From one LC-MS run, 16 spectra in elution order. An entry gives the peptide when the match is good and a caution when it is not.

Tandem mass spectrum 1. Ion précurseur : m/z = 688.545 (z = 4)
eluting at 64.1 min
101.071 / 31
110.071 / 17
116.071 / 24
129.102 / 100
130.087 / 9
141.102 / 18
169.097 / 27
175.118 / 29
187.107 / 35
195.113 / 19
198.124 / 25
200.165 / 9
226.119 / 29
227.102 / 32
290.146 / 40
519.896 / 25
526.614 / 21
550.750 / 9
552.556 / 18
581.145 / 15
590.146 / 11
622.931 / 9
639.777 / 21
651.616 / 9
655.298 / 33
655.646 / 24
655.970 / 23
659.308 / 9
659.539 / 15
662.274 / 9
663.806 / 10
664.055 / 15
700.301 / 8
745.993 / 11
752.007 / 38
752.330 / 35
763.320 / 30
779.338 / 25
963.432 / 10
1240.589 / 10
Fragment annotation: 175.118 -> y1 +R | 290.146 -> y2 +D | 662.274 -> y5 +EQD | 763.320 -> y6 +T | 963.432 -> y8 +SL | 550.750 -> y9²⁺ +H | 700.301 -> y12²⁺ +SPD | 752.007 -> y21³⁺ | 663.806 -> p-H3PO4⁴⁺ | 101.071 -> Imm-Q | 110.071 -> Imm-H | 664.055 -> p-H3PO4⁴⁺ iso1
Call: S[Phospho]NSKPADGPSDSKSPDHSLTEQDDR as its M+1 isotope [0.35] / SNSKPADGPS[Phospho]DSKSPDHSLTEQDDR as its M+1 isotope [0.15] / SNSKPADGPSDS[Phospho]KSPDHSLTEQDDR as its M+1 isotope [0.15] / SNS[Phospho]KPADGPSDSKSPDHSLTEQDDR as its M+1 isotope [0.10] / none of these [0.25]
The peaks do not settle the modification site.
Precursor neutral mass: 2750.151 Da (M+1 peak)

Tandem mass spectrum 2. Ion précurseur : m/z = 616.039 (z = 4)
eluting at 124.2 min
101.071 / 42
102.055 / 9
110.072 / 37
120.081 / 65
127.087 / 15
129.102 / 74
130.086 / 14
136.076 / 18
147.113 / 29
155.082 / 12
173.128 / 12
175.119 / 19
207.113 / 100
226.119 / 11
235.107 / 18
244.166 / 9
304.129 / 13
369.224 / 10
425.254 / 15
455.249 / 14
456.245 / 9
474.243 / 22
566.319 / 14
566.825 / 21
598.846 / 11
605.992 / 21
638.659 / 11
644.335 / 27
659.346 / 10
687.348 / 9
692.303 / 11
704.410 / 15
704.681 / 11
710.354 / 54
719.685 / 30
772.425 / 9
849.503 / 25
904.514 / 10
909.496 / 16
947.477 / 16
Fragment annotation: 147.113 -> y1 +K | 659.346 -> y5 | 772.425 -> y6 +L | 909.496 -> y7 +H | 455.249 -> y7²⁺ | 605.992 -> y15³⁺ | 644.335 -> y16³⁺ +N[Deamidated] | 687.348 -> y17³⁺ +E | 235.107 -> b2 +SF | 129.102 -> y1-H2O | 130.086 -> y1-NH3 | 304.129 -> b3-H3PO4 | 207.113 -> a2 | 101.071 -> Imm-Q | 102.055 -> Imm-E | 110.072 -> Imm-H | 120.081 -> Imm-F
Call: SFS[Phospho]EN[Deamidated]GDRSQHLLHLQQQQK [0.80] / none of these [0.20]
Precursor neutral mass: 2460.127 Da

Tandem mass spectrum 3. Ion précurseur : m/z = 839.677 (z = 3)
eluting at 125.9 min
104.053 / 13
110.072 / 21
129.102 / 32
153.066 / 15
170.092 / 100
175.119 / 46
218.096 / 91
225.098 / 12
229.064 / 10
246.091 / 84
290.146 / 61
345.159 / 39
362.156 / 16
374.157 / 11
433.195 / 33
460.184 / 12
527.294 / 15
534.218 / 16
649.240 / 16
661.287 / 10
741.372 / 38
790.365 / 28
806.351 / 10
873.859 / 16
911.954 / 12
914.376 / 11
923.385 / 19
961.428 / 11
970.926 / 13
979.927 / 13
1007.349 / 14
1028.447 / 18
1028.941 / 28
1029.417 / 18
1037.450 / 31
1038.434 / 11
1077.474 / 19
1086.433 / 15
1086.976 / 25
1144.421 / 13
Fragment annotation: 175.119 -> y1 +R | 290.146 -> y2 +D | 534.218 -> y4 +ED | 649.240 -> y5 +D | 1086.433 -> y18²⁺ | 246.091 -> b2 +NM | 345.159 -> b3 +V | 460.184 -> b4 +D | 1007.349 -> y9-H3PO4 | 1144.421 -> y10-H3PO4 | 873.859 -> y15-H3PO4²⁺ | 923.385 -> y16-H3PO4²⁺ | 979.927 -> y17-H3PO4²⁺ | 1037.450 -> y18-H3PO4²⁺ | 1086.976 -> y19-H3PO4²⁺ | 229.064 -> b2-NH3 | 218.096 -> a2 | 104.053 -> Imm-M | 110.072 -> Imm-H
Call: NMVDLVNTHHLHS[Phospho]SSDDEDDR as its M+1 isotope [0.35] / NMVDLVNTHHLHSS[Phospho]SDDEDDR as its M+1 isotope [0.35] / NMVDLVNTHHLHSSS[Phospho]DDEDDR as its M+1 isotope [0.30]
The peaks do not settle the modification site.
Protein: Serine/threonine-protein phosphatase 6 regulatory subunit 1 (PPP6R1, Q9UPN7)
Residues: 517-537
Organism: Homo sapiens
Precursor neutral mass: 2516.009 Da (M+1 peak)

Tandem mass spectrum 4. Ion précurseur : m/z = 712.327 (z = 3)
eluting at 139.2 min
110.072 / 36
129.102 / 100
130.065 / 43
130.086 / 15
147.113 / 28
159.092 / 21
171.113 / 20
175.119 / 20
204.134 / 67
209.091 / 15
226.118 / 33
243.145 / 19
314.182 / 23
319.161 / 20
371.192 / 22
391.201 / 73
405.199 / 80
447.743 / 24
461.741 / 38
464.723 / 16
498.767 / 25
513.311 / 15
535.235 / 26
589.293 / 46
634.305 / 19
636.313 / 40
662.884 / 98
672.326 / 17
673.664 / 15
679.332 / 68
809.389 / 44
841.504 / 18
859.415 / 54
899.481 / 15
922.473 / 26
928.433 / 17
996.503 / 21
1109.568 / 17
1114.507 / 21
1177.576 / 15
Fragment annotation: 147.113 -> y1 +K | 204.134 -> y2 +G | 319.161 -> y3 +D | 535.235 -> y5 +SE | 634.305 -> y6 +V | 859.415 -> y8 +PQ | 672.326 -> b6 | 809.389 -> b7 +H | 405.199 -> b7²⁺ | 922.473 -> b8 +L | 461.741 -> b8²⁺ | 129.102 -> y1-H2O | 130.086 -> y1-NH3 | 928.433 -> y9-H3PO4 | 464.723 -> y9-H3PO4²⁺ | 1114.507 -> y10-H3PO4 | 1177.576 -> b10-H3PO4 | 589.293 -> b10-H3PO4²⁺ | 679.332 -> p-H3PO4³⁺ | 226.118 -> internal-PQ | 110.072 -> Imm-H | 159.092 -> Imm-W
Call: IDRGETHLWS[Phospho]PQVSEDGK as its M+1 isotope [0.99]
Elemental formula: C88H137N26O34P
Bonds covered: 9 of 17
Protein: PDZ and LIM domain protein 3 (PDLIM3, Q53GG5)
Residues: 80-97
Organism: Homo sapiens
Precursor neutral mass: 2133.959 Da (M+1 peak)

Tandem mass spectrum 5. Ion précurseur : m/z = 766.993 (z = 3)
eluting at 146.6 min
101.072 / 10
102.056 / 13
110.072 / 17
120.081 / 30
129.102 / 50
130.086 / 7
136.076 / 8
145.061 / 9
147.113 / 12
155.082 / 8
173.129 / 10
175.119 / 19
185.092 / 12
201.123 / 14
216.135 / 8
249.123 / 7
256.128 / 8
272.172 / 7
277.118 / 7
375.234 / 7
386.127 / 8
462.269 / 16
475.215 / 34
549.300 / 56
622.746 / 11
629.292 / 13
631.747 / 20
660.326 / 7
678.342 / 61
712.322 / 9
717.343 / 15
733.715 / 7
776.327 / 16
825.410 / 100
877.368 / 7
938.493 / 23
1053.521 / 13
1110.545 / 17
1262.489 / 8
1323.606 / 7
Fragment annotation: 175.119 -> y1 +R | 375.234 -> y3 +SL | 462.269 -> y4 +S | 549.300 -> y5 +S | 678.342 -> y6 +E | 825.410 -> y7 +F | 938.493 -> y8 +I | 1053.521 -> y9 +D | 1110.545 -> y10 +G | 145.061 -> b2 +SG | 475.215 -> b5 +SKD | 629.292 -> b7 +PG | 776.327 -> b8 +M[Oxidation] | 877.368 -> b9 +T | 660.326 -> y6-H2O | 1323.606 -> y13-H3PO4 | 712.322 -> b8-CH4SO | 1262.489 -> b14-H3PO4 | 631.747 -> b14-H3PO4²⁺ | 155.082 -> internal-PG | 173.129 -> internal-SL-CO | 201.123 -> internal-SL | 216.135 -> internal-SK | 249.123 -> internal-FE-CO | 277.118 -> internal-FE | 102.056 -> Imm-E | 120.081 -> Imm-F
Call: SGSKDPGM[Oxidation]TGS[Phospho]SGDIFESSSLR as its M+1 isotope [0.55] / SGSKDPGM[Oxidation]TGSS[Phospho]GDIFESSSLR as its M+1 isotope [0.45]
The peaks do not settle the modification site.
Protein: Rho GTPase-activating protein 6 (ARHGAP6, O43182)
Residues: 744-765
Organism: Homo sapiens
Precursor neutral mass: 2297.957 Da (M+1 peak)

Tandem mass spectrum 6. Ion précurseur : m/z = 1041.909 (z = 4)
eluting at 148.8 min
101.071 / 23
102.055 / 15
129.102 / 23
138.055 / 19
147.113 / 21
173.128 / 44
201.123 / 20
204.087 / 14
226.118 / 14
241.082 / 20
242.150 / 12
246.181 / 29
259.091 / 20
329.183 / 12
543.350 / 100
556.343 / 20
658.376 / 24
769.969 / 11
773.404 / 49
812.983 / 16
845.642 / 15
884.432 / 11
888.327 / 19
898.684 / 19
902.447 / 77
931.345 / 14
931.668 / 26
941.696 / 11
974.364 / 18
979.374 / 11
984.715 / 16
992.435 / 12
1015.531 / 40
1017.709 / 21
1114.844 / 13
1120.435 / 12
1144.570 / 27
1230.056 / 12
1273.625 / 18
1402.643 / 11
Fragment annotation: 147.113 -> y1 +K | 246.181 -> y2 +V | 173.128 -> y3²⁺ +V | 543.350 -> y5 +PT | 658.376 -> y6 +D | 773.404 -> y7 +D | 902.447 -> y8 +E | 1015.531 -> y9 +L | 1144.570 -> y10 +E | 1273.625 -> y11 +E | 984.715 -> y24³⁺ | 201.123 -> b2 +SL | 329.183 -> b3 +Q | 556.343 -> b5 +KV | 129.102 -> y1-H2O | 884.432 -> y8-H2O | 241.082 -> internal-EE-H2O | 242.150 -> internal-LQ | 259.091 -> internal-EE | 101.071 -> Imm-Q | 102.055 -> Imm-E
Call: SLQKVDEEDS[Phospho]DEESHHDEM[Oxidation]S[Phospho]EQEEELEDDPTVVK as its M+2 isotope [0.35] / SLQKVDEEDS[Phospho]DEES[Phospho]HHDEM[Oxidation]SEQEEELEDDPTVVK as its M+2 isotope [0.30] / SLQKVDEEDSDEES[Phospho]HHDEM[Oxidation]S[Phospho]EQEEELEDDPTVVK as its M+2 isotope [0.20]
The peaks do not settle the modification site.
Protein: Mitochondrial transcription rescue factor 1 (MTRES1, Q9P0P8)
Residues: 97-130
Organism: Homo sapiens
Precursor neutral mass: 4163.607 Da (M+2 peak)

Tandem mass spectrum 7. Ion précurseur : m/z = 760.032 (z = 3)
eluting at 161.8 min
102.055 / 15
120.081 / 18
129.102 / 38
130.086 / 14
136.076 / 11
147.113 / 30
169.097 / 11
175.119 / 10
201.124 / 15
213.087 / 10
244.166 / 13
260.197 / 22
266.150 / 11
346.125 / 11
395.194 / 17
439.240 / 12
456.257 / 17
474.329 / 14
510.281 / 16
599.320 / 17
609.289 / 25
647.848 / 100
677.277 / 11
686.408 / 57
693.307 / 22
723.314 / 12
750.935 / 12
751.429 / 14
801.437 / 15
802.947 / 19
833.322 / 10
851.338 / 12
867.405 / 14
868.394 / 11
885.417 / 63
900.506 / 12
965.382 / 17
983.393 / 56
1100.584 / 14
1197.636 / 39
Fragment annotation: 147.113 -> y1 +K | 260.197 -> y2 +L | 474.329 -> y4 +TI | 686.408 -> y6 +PD | 801.437 -> y7 +D | 900.506 -> y8 +V | 1100.584 -> y10 +AE | 1197.636 -> y11 +P | 599.320 -> y11²⁺ | 647.848 -> y12²⁺ +P | 983.393 -> b9 | 129.102 -> y1-H2O | 130.086 -> y1-NH3 | 120.081 -> b2-NH3²⁺ | 439.240 -> b4-H3PO4 | 510.281 -> b5-H3PO4 | 677.277 -> b6-H2O | 851.338 -> b8-H2O | 885.417 -> b9-H3PO4 | 965.382 -> b9-H2O | 169.097 -> internal-PA | 213.087 -> internal-DP | 266.150 -> internal-PPA | 395.194 -> internal-PPAE | 609.289 -> internal-PPAEVD | 102.055 -> Imm-E
Call: RVNS[Phospho]ASSSNPPAEVDPDTILK as its M+1 isotope [0.95]
Elemental formula: C92H154N27O38P
Bonds covered: 9 of 20
Protein: Polymerase delta-interacting protein 3 (POLDIP3, Q9BY77)
Residues: 380-400
Organism: Homo sapiens
Precursor neutral mass: 2277.074 Da (M+1 peak)

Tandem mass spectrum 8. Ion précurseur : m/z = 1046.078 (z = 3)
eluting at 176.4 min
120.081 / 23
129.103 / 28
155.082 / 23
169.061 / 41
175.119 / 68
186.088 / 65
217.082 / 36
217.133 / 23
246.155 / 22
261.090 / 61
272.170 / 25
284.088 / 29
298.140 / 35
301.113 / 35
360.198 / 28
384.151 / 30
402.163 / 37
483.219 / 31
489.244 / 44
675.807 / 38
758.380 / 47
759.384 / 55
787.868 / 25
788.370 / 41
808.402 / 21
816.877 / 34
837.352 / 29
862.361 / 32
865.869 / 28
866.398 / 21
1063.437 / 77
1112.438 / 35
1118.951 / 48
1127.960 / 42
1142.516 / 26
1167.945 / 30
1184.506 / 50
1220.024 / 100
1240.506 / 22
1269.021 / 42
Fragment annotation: 175.119 -> y1 +R | 808.402 -> y6 | 186.088 -> b2 +GQ | 301.113 -> b3 +D | 402.163 -> b4 +T | 675.807 -> y12-H3PO4²⁺ | 862.361 -> y15-H3PO4²⁺ | 1112.438 -> y19-H3PO4²⁺ | 1269.021 -> y22-H3PO4²⁺ | 169.061 -> b2-NH3 | 284.088 -> b3-NH3 | 384.151 -> b4-H2O | 483.219 -> b5-H2O | 120.081 -> Imm-F
Call: GQDTVAIEGFT[Phospho]DEEDTES[Phospho]GGEGQYRER as its M+1 isotope [0.55] / GQDTVAIEGFT[Phospho]DEEDT[Phospho]ESGGEGQYRER as its M+1 isotope [0.35]
The peaks do not settle the modification site.
Protein: Glutamine and serine-rich protein 1 (QSER1, Q2KHR3)
Residues: 1331-1357
Organism: Homo sapiens
Precursor neutral mass: 3135.212 Da (M+1 peak)

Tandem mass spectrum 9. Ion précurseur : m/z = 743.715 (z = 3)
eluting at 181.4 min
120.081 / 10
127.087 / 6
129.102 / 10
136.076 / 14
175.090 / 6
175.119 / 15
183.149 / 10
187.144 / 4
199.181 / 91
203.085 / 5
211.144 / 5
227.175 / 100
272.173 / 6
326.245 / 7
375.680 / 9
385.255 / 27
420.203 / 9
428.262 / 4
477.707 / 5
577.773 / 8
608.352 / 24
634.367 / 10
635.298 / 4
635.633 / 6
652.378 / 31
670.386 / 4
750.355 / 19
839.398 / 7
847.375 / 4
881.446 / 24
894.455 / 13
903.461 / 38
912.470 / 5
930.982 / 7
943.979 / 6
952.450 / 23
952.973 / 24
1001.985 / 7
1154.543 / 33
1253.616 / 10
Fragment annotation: 175.119 -> y1 +R | 385.255 -> y3 +PL | 750.355 -> y6 +PT[Phospho]S | 375.680 -> y6²⁺ | 847.375 -> y14²⁺ | 952.450 -> y16²⁺ +PL | 635.298 -> y16³⁺ | 1001.985 -> y17²⁺ +V | 227.175 -> b2 +II | 326.245 -> b3 +V | 652.378 -> y6-H3PO4 | 903.461 -> y16-H3PO4²⁺ | 199.181 -> a2 | 183.149 -> internal-PL-CO | 211.144 -> internal-PL | 635.633 -> y16³⁺ iso1
Call: IIVPLNN[Deamidated]RENISDPT[Phospho]SPLR [0.25] / IIVPLNNREN[Deamidated]ISDPT[Phospho]SPLR [0.20] / IIVPLN[Deamidated]NRENISDPT[Phospho]SPLR [0.10] / none of these [0.45]
Precursor neutral mass: 2228.123 Da

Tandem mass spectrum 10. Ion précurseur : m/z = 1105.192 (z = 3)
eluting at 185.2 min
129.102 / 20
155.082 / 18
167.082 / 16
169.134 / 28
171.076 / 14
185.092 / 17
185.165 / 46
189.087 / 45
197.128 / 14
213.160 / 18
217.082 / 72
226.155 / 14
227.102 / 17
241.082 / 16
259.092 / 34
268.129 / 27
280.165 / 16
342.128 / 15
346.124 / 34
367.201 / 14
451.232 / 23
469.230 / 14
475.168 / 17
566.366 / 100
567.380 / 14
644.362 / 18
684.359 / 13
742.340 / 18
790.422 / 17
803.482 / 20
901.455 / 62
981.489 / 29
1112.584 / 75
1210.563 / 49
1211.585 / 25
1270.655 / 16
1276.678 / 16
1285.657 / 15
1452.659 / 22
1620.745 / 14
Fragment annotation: 742.340 -> y6 | 217.082 -> b2 +SE | 346.124 -> b3 +E | 475.168 -> b4 +E | 1210.563 -> b11 | 1452.659 -> b13 +QN | 1620.745 -> b15 +PA | 213.160 -> y2-H2O | 644.362 -> y6-H3PO4 | 1112.584 -> y10-H3PO4 | 1270.655 -> y12-H3PO4 | 1211.585 -> y23-H2O²⁺ | 1276.678 -> y25-H3PO4²⁺ | 189.087 -> a2 | 469.230 -> internal-PELE | 684.359 -> internal-PELESK
Call: SEEETSPLVTHQNPAGPVASAPELESKES[Phospho]VL as its M+1 isotope [0.50] / SEEETSPLVTHQNPAGPVASAPELES[Phospho]KESVL as its M+1 isotope [0.35]
The peaks do not settle the modification site.
Protein: Neutral amino acid transporter A (SLC1A4, P43007)
Residues: 502-532
Organism: Homo sapiens
Precursor neutral mass: 3312.554 Da (M+1 peak)

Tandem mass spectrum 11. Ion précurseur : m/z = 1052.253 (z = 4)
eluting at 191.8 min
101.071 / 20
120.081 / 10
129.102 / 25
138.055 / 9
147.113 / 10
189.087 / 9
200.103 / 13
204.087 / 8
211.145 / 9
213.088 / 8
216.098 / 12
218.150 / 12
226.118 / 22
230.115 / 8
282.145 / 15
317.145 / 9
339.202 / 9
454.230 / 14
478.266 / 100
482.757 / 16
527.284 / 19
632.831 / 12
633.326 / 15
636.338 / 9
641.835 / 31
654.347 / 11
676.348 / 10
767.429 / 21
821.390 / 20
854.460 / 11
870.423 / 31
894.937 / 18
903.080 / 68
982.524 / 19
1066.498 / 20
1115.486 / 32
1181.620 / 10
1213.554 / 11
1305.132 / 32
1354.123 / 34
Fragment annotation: 147.113 -> y1 +K | 218.150 -> y2 +A | 478.266 -> y4 +PY | 821.390 -> y7 +PMD | 1213.554 -> y22²⁺ | 1354.123 -> y25²⁺ +PPS | 903.080 -> y25³⁺ | 211.145 -> b2 +IP | 654.347 -> b6 | 767.429 -> b7 +L | 854.460 -> b8 +S | 982.524 -> b9 +Q | 1181.620 -> b11 +AQ | 129.102 -> y1-H2O | 1305.132 -> y25-H3PO4²⁺ | 636.338 -> b6-H2O | 189.087 -> internal-TS | 200.103 -> internal-QA | 213.088 -> internal-DP | 216.098 -> internal-SQ | 226.118 -> internal-QP | 230.115 -> internal-QT | 282.145 -> internal-PPS | 317.145 -> internal-QTS | 339.202 -> internal-PIQ | 454.230 -> internal-PIQD | 101.071 -> Imm-Q | 120.081 -> Imm-F
Call: IPIQDSLSQAQTSQPPSPQVFSPGSSNSRPPS[Phospho]PMDPYAK as its M+2 isotope [0.35] / IPIQDSLSQAQTSQPPSPQVFS[Phospho]PGSSNSRPPSPMDPYAK as its M+2 isotope [0.25] / IPIQDSLSQAQTSQPPSPQVFSPGSSNS[Phospho]RPPSPMDPYAK as its M+2 isotope [0.05] / IPIQDSLSQAQTSQPPSPQVFSPGSS[Phospho]NSRPPSPMDPYAK as its M+2 isotope [0.05] / none of these [0.30]
The peaks do not settle the modification site.
Precursor neutral mass: 4204.983 Da (M+2 peak)

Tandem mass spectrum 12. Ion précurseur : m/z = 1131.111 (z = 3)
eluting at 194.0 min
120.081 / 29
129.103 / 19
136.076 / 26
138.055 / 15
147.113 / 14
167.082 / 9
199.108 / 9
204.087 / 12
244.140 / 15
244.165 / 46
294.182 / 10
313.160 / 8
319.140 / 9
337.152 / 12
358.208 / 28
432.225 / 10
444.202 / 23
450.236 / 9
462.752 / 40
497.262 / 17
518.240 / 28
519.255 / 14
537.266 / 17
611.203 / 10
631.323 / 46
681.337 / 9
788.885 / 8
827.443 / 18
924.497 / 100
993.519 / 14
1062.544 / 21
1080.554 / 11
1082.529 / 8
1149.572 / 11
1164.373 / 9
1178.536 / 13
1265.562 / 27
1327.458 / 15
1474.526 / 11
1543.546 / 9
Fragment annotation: 147.113 -> y1 +K | 244.165 -> y2 +P | 358.208 -> y3 +N | 518.240 -> y4 +C[Carbamidomethyl] | 631.323 -> y5 +L | 827.443 -> y7 +PV | 924.497 -> y8 +P | 462.752 -> y8²⁺ | 1178.536 -> y10 +SS[Phospho] | 1265.562 -> y11 +S | 244.140 -> b2 +RS | 1164.373 -> b11 | 129.103 -> y1-H2O | 993.519 -> y9-H3PO4 | 497.262 -> y9-H3PO4²⁺ | 1080.554 -> y10-H3PO4 | 313.160 -> b3-H3PO4 | 444.202 -> b4-H3PO4 | 611.203 -> b5-H2O | 1543.546 -> b14-H2O | 199.108 -> internal-PT | 294.182 -> internal-PPV | 681.337 -> internal-PPVLC[Carbamidomethyl]N | 120.081 -> Imm-F | 136.076 -> Imm-Y
Call: RSS[Phospho]MSSC[Carbamidomethyl]GSSGYFSSS[Phospho]PTLSSS[Phospho]PPVLC[Carbamidomethyl]NPK [0.50] / RSS[Phospho]MSSC[Carbamidomethyl]GSSGYFS[Phospho]SSPTLSSS[Phospho]PPVLC[Carbamidomethyl]NPK [0.15] / RSS[Phospho]MSSC[Carbamidomethyl]GSSGYFSS[Phospho]SPTLSSS[Phospho]PPVLC[Carbamidomethyl]NPK [0.10] / RS[Phospho]SMSSC[Carbamidomethyl]GSSGYFSS[Phospho]SPTLSSS[Phospho]PPVLC[Carbamidomethyl]NPK [0.05] / none of these [0.20]
The peaks do not settle the modification site.
Protein: DEP domain-containing mTOR-interacting protein (DEPTOR, Q8TB45)
Residues: 278-307
Organism: Homo sapiens
Precursor neutral mass: 3390.311 Da

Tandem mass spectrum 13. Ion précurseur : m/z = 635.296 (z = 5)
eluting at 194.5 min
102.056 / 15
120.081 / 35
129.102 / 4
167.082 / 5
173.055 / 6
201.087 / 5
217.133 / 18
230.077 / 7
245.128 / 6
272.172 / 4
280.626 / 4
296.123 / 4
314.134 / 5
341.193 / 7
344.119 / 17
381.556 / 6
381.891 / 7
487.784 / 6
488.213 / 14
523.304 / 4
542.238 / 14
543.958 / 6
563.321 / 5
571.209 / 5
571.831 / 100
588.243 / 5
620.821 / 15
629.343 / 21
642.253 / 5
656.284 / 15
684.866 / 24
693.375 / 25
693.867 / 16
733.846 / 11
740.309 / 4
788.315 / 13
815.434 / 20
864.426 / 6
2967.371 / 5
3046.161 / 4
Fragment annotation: 620.821 -> y10²⁺ | 864.426 -> y14²⁺ | 173.055 -> b2 +DG | 230.077 -> b3 +G | 344.119 -> b4 +N | 588.243 -> b6 +PF | 788.315 -> b8 +AE | 341.193 -> y3-H3PO4 | 487.784 -> y8-H3PO4²⁺ | 523.304 -> y9-H3PO4²⁺ | 571.831 -> y10-H3PO4²⁺ | 629.343 -> y11-H3PO4²⁺ | 693.375 -> y12-H3PO4²⁺ | 733.846 -> y12-NH3²⁺ | 815.434 -> y14-H3PO4²⁺ | 571.209 -> b6-NH3 | 642.253 -> b7-NH3 | 201.087 -> internal-AE | 217.133 -> internal-PF-CO | 245.128 -> internal-PF | 296.123 -> internal-EPS-H2O | 314.134 -> internal-EPS | 488.213 -> internal-PFQD | 102.056 -> Imm-E | 120.081 -> Imm-F
Call: DGGNPFAEPSELDNPFQDPAVIQHRPS[Phospho]R as its M+2 isotope [0.90]
Elemental formula: C134H201N40O48P
Bonds covered: 7 of 27
Protein: Secretory carrier-associated membrane protein 3 (SCAMP3, O14828)
Residues: 6-33
Organism: Homo sapiens
Precursor neutral mass: 3171.444 Da (M+2 peak)

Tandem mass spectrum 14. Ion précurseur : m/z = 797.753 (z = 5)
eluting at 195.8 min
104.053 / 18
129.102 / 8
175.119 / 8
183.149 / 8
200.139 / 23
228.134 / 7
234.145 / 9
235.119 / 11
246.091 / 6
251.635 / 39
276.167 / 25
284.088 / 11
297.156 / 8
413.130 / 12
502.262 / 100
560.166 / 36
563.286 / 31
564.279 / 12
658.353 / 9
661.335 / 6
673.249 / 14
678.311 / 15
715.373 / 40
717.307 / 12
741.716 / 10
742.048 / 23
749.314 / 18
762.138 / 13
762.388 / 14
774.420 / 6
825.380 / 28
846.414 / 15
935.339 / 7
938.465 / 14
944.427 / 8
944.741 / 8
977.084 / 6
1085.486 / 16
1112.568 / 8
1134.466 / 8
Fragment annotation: 175.119 -> y1 +R | 276.167 -> y2 +T | 502.262 -> y4 +PE | 251.635 -> y4²⁺ | 658.353 -> y6 +GV | 715.373 -> y7 +G | 846.414 -> y8 +M | 228.134 -> b2 +NI | 297.156 -> b3-H3PO4 | 1134.466 -> b22-H3PO4²⁺ | 200.139 -> a2 | 235.119 -> internal-PH | 246.091 -> internal-MGG | 564.279 -> internal-PHVTE | 661.335 -> internal-PHVTEP | 104.053 -> Imm-M
Call: NIS[Phospho]AGS[Phospho]LGSLLGHHHGQGAES[Phospho]DPHVTEPLMGGVPETR [0.10] / NIS[Phospho]AGSLGS[Phospho]LLGHHHGQGAES[Phospho]DPHVTEPLMGGVPETR [0.10] / NIS[Phospho]AGS[Phospho]LGSLLGHHHGQGAESDPHVT[Phospho]EPLMGGVPETR [0.10] / NIS[Phospho]AGSLGSLLGHHHGQGAES[Phospho]DPHVT[Phospho]EPLMGGVPETR [0.10] / none of these [0.60]
The peaks do not settle the modification site.
Precursor neutral mass: 3983.729 Da

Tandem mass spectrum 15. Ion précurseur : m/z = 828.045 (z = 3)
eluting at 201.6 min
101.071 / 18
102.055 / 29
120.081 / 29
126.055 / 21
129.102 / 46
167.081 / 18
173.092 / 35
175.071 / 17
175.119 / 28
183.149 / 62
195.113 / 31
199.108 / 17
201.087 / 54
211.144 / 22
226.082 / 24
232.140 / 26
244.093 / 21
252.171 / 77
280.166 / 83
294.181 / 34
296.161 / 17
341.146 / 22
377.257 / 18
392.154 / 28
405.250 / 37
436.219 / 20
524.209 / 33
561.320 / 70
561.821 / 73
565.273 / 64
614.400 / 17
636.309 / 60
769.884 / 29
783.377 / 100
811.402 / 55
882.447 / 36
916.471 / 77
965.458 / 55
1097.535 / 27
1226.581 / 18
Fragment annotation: 175.119 -> y1 +R | 232.140 -> y2 +G | 565.273 -> y5 +GFE | 636.309 -> y6 +A | 783.377 -> y7 +F | 882.447 -> y8 +V | 1097.535 -> y11 +GSA | 1226.581 -> y12 +E | 769.884 -> y15²⁺ +PSK | 965.458 -> y18²⁺ +PLT[Phospho] | 175.071 -> b2 +SS | 811.402 -> y16-H3PO4²⁺ | 916.471 -> y18-H3PO4²⁺ | 244.093 -> b3-H3PO4 | 341.146 -> b4-H3PO4 | 183.149 -> internal-PI-CO | 211.144 -> internal-PI | 102.055 -> Imm-E | 120.081 -> Imm-F
Call: SSS[Phospho]PIPLT[Phospho]PSKEGSAVFAGFEGR as its M+1 isotope [0.95]
Elemental formula: C103H163N27O40P2
Bonds covered: 11 of 22
Protein: MSL complex subunit 3 (MSL3, Q8N5Y2)
Residues: 398-420
Organism: Homo sapiens
Precursor neutral mass: 2481.113 Da (M+1 peak)

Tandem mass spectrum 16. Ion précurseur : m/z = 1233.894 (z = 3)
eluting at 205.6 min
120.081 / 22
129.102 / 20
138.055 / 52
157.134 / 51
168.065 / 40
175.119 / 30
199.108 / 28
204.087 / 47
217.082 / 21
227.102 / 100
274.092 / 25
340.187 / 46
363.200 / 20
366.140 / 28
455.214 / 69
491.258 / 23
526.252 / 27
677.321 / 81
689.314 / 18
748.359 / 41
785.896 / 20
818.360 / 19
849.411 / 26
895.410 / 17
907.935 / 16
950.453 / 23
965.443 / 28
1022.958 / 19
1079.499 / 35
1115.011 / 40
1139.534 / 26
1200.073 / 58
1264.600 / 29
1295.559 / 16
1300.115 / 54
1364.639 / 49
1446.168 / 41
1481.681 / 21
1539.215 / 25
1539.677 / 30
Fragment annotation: 175.119 -> y1 +R | 785.896 -> y14-H3PO4²⁺ | 907.935 -> y16-H3PO4²⁺ | 965.443 -> y17-H3PO4²⁺ | 1022.958 -> y18-H3PO4²⁺ | 1079.499 -> y19-H3PO4²⁺ | 1115.011 -> y20-H3PO4²⁺ | 1200.073 -> y22-H3PO4²⁺ | 1264.600 -> y23-H3PO4²⁺ | 1300.115 -> y24-H3PO4²⁺ | 1364.639 -> y25-H3PO4²⁺ | 1446.168 -> y26-H3PO4²⁺ | 1481.681 -> y27-H3PO4²⁺ | 1539.215 -> y28-H3PO4²⁺ | 157.134 -> a2 | 340.187 -> internal-IPE | 455.214 -> internal-PELD | 526.252 -> internal-PELDA | 689.314 -> internal-PELDAY
Call: AIPELDAYEAEGLALDDEDVEELTAS[Phospho]QREAAER as its M+1 isotope [0.60] / AIPELDAYEAEGLALDDEDVEELT[Phospho]ASQREAAER as its M+1 isotope [0.30]
The peaks do not settle the modification site.
Protein: DNA replication licensing factor MCM2 (MCM2, P49736)
Residues: 83-115
Organism: Homo sapiens
Precursor neutral mass: 3698.660 Da (M+1 peak)

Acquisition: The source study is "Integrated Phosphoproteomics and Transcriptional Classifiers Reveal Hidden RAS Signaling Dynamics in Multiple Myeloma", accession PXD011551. The specimen is from Homo sapiens. Sample details: health: multiple myeloma; strain: MM.1S; extract: phosphopeptide enrichment (Fe3+-IMAC). Protease for the digest: trypsin. These are HCD spectra acquired on Q Exactive Plus.